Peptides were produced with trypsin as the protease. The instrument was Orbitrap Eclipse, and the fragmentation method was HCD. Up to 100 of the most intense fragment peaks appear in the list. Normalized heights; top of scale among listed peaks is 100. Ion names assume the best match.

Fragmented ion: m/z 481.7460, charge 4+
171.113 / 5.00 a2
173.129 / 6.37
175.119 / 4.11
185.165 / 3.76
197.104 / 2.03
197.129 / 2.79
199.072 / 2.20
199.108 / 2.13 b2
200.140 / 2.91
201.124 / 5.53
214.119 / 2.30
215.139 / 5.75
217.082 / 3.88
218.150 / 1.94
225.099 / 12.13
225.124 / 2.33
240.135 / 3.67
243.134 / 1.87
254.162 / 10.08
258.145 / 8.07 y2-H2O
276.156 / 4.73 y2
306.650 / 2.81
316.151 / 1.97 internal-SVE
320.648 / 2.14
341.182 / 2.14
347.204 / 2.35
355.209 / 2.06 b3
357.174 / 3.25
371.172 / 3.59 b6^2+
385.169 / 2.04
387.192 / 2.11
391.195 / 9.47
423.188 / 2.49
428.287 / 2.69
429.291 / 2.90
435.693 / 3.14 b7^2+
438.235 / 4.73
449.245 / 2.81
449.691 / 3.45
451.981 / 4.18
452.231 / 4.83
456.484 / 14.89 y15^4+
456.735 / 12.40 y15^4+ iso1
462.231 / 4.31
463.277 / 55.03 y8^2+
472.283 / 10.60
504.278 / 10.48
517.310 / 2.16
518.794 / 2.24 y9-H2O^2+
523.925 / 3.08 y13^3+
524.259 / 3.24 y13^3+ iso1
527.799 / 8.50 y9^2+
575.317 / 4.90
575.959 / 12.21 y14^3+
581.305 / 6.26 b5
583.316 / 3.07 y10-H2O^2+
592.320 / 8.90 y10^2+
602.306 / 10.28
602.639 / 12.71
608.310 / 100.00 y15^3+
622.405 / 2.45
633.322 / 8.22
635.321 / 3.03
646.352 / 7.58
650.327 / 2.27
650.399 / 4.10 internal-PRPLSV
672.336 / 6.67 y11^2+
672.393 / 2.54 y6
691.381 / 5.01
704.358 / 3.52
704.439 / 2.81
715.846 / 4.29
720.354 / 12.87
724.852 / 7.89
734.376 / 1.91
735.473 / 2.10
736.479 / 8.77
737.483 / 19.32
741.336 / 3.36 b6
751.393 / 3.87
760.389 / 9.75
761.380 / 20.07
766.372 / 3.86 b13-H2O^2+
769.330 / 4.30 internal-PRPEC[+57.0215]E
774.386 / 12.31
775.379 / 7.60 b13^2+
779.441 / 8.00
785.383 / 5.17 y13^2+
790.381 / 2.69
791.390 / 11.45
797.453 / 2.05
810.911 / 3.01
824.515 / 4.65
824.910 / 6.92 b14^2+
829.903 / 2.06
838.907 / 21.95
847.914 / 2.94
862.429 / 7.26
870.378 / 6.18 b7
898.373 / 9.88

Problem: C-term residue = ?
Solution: It is lysine (K).

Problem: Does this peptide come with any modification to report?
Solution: Yes, the peptide carries carbamidomethylation on C6.

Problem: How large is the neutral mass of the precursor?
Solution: 1922.955 Da, the result of (m/z minus 1.00728) times 4.

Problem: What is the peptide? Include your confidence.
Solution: TPRPEC[+57.0215]EEPRPLSVEK
Reliability: 0.99